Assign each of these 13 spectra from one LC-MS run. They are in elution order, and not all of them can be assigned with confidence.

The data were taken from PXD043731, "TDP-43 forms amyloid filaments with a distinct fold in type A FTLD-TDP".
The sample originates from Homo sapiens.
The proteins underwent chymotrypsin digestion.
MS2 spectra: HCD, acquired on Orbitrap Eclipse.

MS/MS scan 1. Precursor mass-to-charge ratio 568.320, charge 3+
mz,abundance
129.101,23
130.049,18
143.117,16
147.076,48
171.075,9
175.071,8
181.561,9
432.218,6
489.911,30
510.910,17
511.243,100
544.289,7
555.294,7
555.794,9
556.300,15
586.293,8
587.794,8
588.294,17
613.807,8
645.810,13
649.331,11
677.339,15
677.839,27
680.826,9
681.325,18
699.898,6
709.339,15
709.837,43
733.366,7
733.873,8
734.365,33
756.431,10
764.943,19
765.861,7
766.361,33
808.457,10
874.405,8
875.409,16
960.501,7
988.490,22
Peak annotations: 764.943 [y13++], 808.457 [y14++], 175.071 [b2], 756.431 [y13-NH3++], 147.076 [a2]
First choice: SSSNVRVIKDKQTQL (60%)

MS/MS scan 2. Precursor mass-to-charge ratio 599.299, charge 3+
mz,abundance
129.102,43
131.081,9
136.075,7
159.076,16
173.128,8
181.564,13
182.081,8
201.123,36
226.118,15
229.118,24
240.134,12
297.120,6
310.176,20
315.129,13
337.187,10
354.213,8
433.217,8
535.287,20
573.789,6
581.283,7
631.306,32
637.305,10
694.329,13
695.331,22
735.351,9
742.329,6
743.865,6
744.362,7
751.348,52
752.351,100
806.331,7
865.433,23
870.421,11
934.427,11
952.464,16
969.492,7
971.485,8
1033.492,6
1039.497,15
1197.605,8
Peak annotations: 182.081 [y1], 310.176 [y2], 535.287 [y4], 229.118 [b2], 573.789 [b9++], 631.306 [b10++], 743.865 [b12++], 1197.605 [b10-CH4SO], 735.351 [b12-NH3++], 201.123 [a2], 354.213 [int PQK], 136.075 [imm Y], 744.362 [b12++ M+1]
First choice: DLVKC(+57.02)RM(+15.99)QVDPQKY (90%)
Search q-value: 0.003 | Source protein: Solute carrier family 25 member 3 (SLC25A3, Q00325) | Residues: 87-100 | Taxon: Homo sapiens | Stretches of unproven order: D1-L2, V3-V9, P11-Q12

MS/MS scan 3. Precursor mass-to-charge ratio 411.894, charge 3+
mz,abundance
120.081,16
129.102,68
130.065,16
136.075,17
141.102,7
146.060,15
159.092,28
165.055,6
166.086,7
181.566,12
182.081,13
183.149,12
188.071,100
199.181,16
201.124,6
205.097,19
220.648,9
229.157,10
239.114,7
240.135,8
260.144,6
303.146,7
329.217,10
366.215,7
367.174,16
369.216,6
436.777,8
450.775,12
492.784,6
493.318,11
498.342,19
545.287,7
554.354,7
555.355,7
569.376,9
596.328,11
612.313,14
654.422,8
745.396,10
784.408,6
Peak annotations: 205.097 [y1], 129.102 [b2++], 745.396 [b6], 369.216 [b3-NH3], 159.092 [imm W]
First choice: KKEVEMKGVW (90%)
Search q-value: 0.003 | Source protein: Palmitoyl-protein thioesterase ABHD10, mitochondrial (ABHD10, Q9NUJ1) | Residues: 194-203 | Taxon: Homo sapiens | Stretches of unproven order: E3-M6, K7-V9

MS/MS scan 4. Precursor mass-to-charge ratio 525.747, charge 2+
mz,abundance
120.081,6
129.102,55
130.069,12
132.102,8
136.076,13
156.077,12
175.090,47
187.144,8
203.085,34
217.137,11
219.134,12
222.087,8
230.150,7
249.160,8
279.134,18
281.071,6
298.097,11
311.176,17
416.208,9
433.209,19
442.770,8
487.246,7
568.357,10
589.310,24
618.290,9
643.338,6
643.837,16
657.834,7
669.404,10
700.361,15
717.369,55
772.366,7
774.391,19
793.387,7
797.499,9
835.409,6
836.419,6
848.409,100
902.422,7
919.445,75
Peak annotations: 279.134 [y2], 433.209 [y4], 589.310 [y5], 717.369 [y6], 848.409 [y7], 919.445 [y8], 203.085 [b2], 618.290 [b5], 772.366 [b7], 902.422 [y8-NH3], 175.090 [a2], 416.208 [int MQR], 487.246 [int AMQR], 136.076 [imm Y]
First choice: MAMQRPGPY (99%)
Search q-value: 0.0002 | Stretches of unproven order: P6-G7, P8-Y9

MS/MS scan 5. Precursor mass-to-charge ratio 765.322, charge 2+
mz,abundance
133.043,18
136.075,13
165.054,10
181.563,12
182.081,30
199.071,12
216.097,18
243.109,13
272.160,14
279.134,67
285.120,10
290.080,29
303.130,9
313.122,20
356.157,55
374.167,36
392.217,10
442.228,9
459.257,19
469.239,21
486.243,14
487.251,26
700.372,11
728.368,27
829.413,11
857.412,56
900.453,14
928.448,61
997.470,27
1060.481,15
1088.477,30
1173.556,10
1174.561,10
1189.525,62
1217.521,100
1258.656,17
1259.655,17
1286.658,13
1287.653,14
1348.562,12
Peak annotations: 182.081 [y1], 313.122 [y2], 486.243 [b5], 728.368 [b7], 857.412 [b8], 928.448 [b9], 1088.477 [b10], 1217.521 [b11], 1348.562 [b12], 700.372 [a7], 829.413 [a8], 900.453 [a9], 1060.481 [a10], 1189.525 [a11], 133.043 [imm C(cam)], 136.075 [imm Y]
First choice: GGNTRIEEAC(+57.02)EMY (99%)
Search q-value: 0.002 | Source protein: Beta-soluble NSF attachment protein (NAPB, Q9H115) | Residues: 33-45 | Taxon: Homo sapiens | Stretches of unproven order: G1-R5, I6-E7

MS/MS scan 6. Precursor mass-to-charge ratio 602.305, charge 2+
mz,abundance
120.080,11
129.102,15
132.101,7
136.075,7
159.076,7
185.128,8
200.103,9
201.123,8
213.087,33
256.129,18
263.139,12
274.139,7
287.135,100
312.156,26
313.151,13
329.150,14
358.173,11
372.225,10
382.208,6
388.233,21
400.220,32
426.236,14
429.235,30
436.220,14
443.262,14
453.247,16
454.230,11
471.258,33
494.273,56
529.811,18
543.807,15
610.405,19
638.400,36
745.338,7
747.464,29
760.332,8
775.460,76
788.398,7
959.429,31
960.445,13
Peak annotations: 132.101 [y1], 200.103 [b2], 745.338 [b6], 959.429 [b8]
First choice: AQQC(+57.02)KEVDIL (90%)
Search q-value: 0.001 | Source protein: NAD(P) transhydrogenase, mitochondrial (NNT, Q13423) | Residues: 305-314 | Taxon: Homo sapiens | Stretches of unproven order: A1-Q2, Q3-E6, V7-D8

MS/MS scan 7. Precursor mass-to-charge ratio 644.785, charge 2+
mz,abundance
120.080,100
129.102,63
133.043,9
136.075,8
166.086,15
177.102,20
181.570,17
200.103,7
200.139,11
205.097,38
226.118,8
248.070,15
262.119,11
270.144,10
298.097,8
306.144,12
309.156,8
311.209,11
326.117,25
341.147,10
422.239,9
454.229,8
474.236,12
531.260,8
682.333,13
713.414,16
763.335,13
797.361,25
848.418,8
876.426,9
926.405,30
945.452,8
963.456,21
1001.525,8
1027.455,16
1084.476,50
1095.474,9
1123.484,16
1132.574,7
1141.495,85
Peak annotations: 166.086 [y1], 326.117 [y2], 682.333 [y5], 797.361 [y6], 926.405 [y7], 1027.455 [y8], 1084.476 [y9], 1141.495 [y10], 205.097 [b2], 262.119 [b3], 763.335 [b7], 876.426 [b8], 963.456 [b9], 1123.484 [b10], 945.452 [b9-H2O], 177.102 [a2], 248.070 [int SC(+57.02)], 120.080 [imm F], 133.043 [imm C(cam)]
First choice: FGGTEDRLSC(+57.02)F (99%)
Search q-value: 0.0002 | Source protein: Fascin (FSCN1, Q16658) | Residues: 112-122 | Taxon: Homo sapiens | Stretches of unproven order: none

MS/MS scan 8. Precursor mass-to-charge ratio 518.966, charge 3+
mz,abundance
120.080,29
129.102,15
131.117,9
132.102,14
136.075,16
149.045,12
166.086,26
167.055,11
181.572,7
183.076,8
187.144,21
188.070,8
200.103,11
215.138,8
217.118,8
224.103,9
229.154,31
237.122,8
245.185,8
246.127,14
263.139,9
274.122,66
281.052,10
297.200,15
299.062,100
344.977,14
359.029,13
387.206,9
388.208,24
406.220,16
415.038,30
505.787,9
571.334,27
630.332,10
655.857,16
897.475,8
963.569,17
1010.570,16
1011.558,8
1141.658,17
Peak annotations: 132.102 [y1], 245.185 [y2], 1141.658 [y10], 571.334 [y10++], 200.103 [b2], 1011.558 [b9], 655.857 [b12++], 183.076 [b2-NH3]
First choice: AQTIPTKDRLEGLL (90%)
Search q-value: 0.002 | Source protein: Methylglutaconyl-CoA hydratase, mitochondrial (AUH, Q13825) | Residues: 313-326 | Taxon: Homo sapiens | Stretches of unproven order: A1-Q2, T3-I4, P5-R9, L10-G12

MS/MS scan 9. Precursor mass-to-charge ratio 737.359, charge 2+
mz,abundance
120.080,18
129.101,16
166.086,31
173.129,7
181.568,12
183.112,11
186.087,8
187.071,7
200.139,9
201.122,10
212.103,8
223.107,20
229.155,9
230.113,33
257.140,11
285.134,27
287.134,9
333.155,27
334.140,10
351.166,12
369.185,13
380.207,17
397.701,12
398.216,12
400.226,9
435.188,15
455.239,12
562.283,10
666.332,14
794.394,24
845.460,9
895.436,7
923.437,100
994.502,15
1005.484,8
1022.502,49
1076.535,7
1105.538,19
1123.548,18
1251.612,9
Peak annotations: 166.086 [y1], 223.107 [y2], 351.166 [y3], 285.134 [b2], 398.216 [b3], 455.239 [b4], 666.332 [b6], 369.185 [b7++], 794.394 [b8], 397.701 [b8++], 923.437 [b9], 1022.502 [b10], 1123.548 [b11], 562.283 [b11++], 1251.612 [b12], 333.155 [y3-H2O], 334.140 [y3-NH3], 435.188 [y4-NH3], 380.207 [b3-H2O], 1005.484 [b10-NH3], 1105.538 [b11-H2O], 257.140 [a2], 895.436 [a9], 994.502 [a10], 173.129 [int VT-CO], 183.112 [int VT-H2O], 186.087 [int NA], 187.071 [int GE], 201.122 [int VT], 212.103 [int PN], 230.113 [int TQ], 287.134 [int TQG], 120.080 [imm F]
First choice: HFLGPNAGEVTQGF (99%)
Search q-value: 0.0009 | Source protein: Thioredoxin reductase 2, mitochondrial (TXNRD2, Q9NNW7) | Residues: 464-477 | Taxon: Homo sapiens | Stretches of unproven order: H1-F2, P5-N6

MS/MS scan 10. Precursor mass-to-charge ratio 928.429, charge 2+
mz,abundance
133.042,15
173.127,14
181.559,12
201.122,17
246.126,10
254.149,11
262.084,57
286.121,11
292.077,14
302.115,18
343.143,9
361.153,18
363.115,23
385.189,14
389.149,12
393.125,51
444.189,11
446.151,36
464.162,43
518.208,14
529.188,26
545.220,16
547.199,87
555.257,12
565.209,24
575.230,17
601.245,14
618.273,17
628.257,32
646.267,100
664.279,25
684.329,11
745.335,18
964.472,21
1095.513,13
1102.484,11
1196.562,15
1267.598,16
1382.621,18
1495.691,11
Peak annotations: 964.472 [y8], 1095.513 [y9], 1196.562 [y10], 1267.598 [y11], 1382.621 [y12], 1495.691 [y13], 201.122 [b2], 361.153 [b3], 343.143 [b3-H2O], 173.127 [a2], 133.042 [imm C(cam)]
First choice: TVC(+57.02)LDATMPRVSEDVY (90%)
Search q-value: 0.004 | Source protein: Carnitine O-acetyltransferase (CRAT, P43155) | Residues: 285-300 | Taxon: Homo sapiens | Stretches of unproven order: T1-V2, P9-Y16

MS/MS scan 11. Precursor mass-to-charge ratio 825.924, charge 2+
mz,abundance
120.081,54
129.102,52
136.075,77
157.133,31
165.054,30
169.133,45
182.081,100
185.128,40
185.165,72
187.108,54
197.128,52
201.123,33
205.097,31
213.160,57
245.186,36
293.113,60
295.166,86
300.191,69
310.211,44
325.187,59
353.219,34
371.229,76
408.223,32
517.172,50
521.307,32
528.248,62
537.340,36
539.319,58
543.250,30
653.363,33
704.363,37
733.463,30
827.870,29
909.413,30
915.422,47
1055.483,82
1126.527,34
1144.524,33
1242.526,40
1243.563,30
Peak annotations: 182.081 [y1], 295.166 [y2], 213.160 [b2], 310.211 [b3], 537.340 [b6], 733.463 [b8-H2O], 185.165 [a2], 325.187 [int PVGA], 539.319 [int PVGATI], 136.075 [imm Y]
First choice: VLPVGATINM(+15.99)DGTALY (90%)
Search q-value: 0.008 | Stretches of unproven order: V1-L2, V4-A6, T7-A14

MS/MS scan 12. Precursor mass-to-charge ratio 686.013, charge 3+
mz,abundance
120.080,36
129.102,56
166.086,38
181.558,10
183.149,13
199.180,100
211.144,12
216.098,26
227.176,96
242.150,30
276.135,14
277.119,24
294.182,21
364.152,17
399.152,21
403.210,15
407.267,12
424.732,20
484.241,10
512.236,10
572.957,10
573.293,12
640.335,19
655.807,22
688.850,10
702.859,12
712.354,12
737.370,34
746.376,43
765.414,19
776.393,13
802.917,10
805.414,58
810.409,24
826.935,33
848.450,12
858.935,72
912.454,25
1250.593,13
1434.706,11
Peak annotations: 166.086 [y1], 242.150 [b2], 702.859 [b12++], 746.376 [b13++], 802.917 [b14++], 276.135 [y2-H2O], 277.119 [y2-NH3], 364.152 [y3-NH3], 737.370 [b13-H2O++], 120.080 [imm F]
First choice: IQKIKSGEEDFESLASQF (90%)
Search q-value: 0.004 | Source protein: Peptidyl-prolyl cis-trans isomerase NIMA-interacting 1 (PIN1, Q13526) | Residues: 93-110 | Taxon: Homo sapiens | Stretches of unproven order: I1-Q2, K3-E12, A15-Q17

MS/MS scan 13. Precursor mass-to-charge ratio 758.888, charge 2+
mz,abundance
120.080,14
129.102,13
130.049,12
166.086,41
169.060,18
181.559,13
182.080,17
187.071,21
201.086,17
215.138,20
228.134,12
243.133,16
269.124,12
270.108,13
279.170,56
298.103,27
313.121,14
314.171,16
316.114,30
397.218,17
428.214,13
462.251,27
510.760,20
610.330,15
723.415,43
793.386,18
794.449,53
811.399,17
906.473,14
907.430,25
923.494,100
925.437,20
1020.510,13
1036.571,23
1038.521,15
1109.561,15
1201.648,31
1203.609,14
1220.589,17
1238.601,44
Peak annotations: 166.086 [y1], 279.170 [y2], 1201.648 [y11], 187.071 [b2], 316.114 [b3], 811.399 [b8], 925.437 [b9], 1038.521 [b10], 1109.561 [b11], 1238.601 [b12], 169.060 [b2-H2O], 298.103 [b3-H2O], 793.386 [b8-H2O], 907.430 [b9-H2O], 1020.510 [b10-H2O], 510.760 [b10-H2O++], 1220.589 [b12-H2O], 201.086 [int AE], 215.138 [int EL-CO], 228.134 [int NL], 243.133 [int EL], 269.124 [int PGN], 314.171 [int LAE], 397.218 [int PGNK], 428.214 [int NLAE], 610.330 [int PGNKVN], 120.080 [imm F]
First choice: EGEPGNKVNLAELF (99%)
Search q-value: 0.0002 | Source protein: Peroxiredoxin-5, mitochondrial (PRDX5, P30044) | Residues: 69-82 | Taxon: Homo sapiens | Stretches of unproven order: E1-G2, P4-V8